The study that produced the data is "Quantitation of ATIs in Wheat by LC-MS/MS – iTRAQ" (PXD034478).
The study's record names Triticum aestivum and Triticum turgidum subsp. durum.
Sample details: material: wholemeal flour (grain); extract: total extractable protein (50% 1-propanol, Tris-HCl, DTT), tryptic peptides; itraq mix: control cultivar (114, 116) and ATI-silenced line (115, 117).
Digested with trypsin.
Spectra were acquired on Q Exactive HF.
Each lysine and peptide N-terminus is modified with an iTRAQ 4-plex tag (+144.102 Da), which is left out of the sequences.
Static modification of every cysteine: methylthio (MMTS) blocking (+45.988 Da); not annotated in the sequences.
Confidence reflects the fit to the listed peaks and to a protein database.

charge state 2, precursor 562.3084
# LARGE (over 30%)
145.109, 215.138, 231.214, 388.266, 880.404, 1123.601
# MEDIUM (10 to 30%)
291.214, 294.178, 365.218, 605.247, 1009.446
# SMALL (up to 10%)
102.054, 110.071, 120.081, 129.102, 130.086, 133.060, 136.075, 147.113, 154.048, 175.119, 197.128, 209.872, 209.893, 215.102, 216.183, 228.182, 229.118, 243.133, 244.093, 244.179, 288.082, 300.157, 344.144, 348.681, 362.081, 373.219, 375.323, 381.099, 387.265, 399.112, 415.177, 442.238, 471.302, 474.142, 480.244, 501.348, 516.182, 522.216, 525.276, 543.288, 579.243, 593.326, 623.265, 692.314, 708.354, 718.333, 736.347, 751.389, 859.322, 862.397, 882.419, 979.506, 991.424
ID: VECTIPK [99%]
Modifications: only the fixed ones
Formula: C43[13C]6H86N10[15N]2O13S2
Mass error: +0.2 ppm
Order taken from the database: none
Peak labels: [(102.054, "Imm-E"), (145.109, "cleaved tag"), (216.183, "a1"), (244.179, "b1"), (291.214, "y1"), (373.219, "b2"), (388.266, "y2"), (501.348, "y3"), (522.216, "b3"), (605.247, "b4-H2O"), (623.265, "b4"), (708.354, "a5"), (718.333, "b5-H2O"), (736.347, "b5"), (751.389, "y5"), (1123.601, "parent")]